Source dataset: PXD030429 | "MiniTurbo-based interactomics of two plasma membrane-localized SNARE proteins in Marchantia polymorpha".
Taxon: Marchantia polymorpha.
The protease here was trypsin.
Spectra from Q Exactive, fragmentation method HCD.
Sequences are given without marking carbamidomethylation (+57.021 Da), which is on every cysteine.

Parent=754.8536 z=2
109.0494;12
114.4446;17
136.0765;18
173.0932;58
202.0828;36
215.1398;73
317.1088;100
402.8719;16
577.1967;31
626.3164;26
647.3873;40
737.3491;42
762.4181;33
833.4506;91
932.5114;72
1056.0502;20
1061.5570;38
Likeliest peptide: SNDMEVADSSGIRK
Assignment confidence: 99%
Chemical formula: C59H101N19O25S
Explained intensity: 61%
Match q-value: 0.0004
Source protein: Lunapark zinc ribbon domain-containing protein (AXG93_3217s1540, A0A176VWK3)
Neutral mass: 1507.693 Da
Order not fixed by the main ion series: S1-N2, S9-K14
Peaks accounted for:
317.1088	b3+
833.4506	y8+
932.5114	y9+
647.3873	y6+
1061.5570	y10+
202.0828	b2+
762.4181	y7+
577.1967	b5+